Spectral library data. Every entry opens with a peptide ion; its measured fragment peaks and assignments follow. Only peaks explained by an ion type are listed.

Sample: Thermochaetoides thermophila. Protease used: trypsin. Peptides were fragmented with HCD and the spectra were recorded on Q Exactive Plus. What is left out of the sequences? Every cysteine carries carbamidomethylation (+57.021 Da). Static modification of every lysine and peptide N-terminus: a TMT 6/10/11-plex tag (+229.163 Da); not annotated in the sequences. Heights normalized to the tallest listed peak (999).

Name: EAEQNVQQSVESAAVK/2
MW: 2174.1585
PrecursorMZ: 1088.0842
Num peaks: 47
230.170 447 whole tag
331.217 85 a1
359.212 291 b1
376.275 712 y1
402.254 52 a2
430.249 195 b2
475.343 430 y2
531.300 128 a3
546.380 319 y3
559.291 361 b3
617.418 202 y4
659.356 86 a4
687.350 380 b4
704.449 388 y5
773.397 96 a5
801.392 782 b5
815.485 55 y6-H2O
833.491 364 y6
872.466 180 a6
900.460 573 b6
932.561 158 y7
1000.522 56 a7
1019.591 449 y8
1028.518 491 b7
1079.077 354 precursor-H2O^2
1079.574 999 precursor-NH3^2
1128.584 55 a8
1130.624 82 y9-NH3
1147.651 284 y9
1156.575 348 b8
1225.606 48 b9-H2O
1243.603 171 b9
1257.696 47 y10-H2O
1258.690 136 y10-NH3
1275.707 432 y10
1342.680 119 b10
1374.774 154 y11
1471.717 125 b11
1488.825 117 y12
1558.739 92 b12
1599.851 55 y13-NH3
1611.778 51 b13-H2O
1616.872 69 y13
1629.778 73 b13
1700.821 68 b14
1745.915 42 y14
1799.898 92 b15
Conf.: 99%